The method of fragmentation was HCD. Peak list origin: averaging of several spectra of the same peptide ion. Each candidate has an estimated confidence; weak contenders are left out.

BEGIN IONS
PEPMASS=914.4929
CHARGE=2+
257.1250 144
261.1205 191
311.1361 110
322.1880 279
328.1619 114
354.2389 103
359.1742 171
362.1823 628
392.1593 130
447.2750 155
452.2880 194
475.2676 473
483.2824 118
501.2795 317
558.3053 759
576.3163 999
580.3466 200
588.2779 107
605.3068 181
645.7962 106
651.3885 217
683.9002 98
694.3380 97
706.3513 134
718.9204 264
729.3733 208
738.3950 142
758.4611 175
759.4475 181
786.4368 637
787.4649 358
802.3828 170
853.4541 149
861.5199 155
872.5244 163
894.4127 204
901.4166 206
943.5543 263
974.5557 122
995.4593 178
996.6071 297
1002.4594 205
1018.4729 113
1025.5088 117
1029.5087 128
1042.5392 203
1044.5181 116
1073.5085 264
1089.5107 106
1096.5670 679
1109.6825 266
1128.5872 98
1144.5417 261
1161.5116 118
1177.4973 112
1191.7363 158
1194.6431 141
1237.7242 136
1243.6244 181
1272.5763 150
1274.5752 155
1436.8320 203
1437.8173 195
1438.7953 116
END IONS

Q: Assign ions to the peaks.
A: y3 (261.1205), int(QQA) (328.1619), b3 (362.1823), y4 (392.1593), a4 (447.2750), int(PIIQ) (452.2880), b4 (475.2676), b5-H2O (558.3053), b5 (576.3163), int(PIIQQ) (580.3466), int(PIIQQA) (651.3885), b13(2+) (718.9204), b9 (996.6071), y10-NH3 (1025.5088), y10 (1042.5392), b10 (1109.6825), b11 (1237.7242), b13 (1436.8320), b13 M+1 (1437.8173)

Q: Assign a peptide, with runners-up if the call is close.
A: {"Q[Gln->pyro-Glu]HLLTPIPIIQQAMAGN": 0.99}

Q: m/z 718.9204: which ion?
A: m/z 718.9204 is labelled b13(2+), which refers to the first 13 residues (QHLLTPIPIIQQA), charge 2+.

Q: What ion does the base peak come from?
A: The ion b5 accounts for m/z 576.3163: the first 5 residues (QHLLT), charge 1+.

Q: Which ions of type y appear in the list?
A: y3, y4 and y10.

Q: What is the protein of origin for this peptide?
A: HTH-type transcriptional repressor GlaR (glaR, P37338), residues 204 to 220.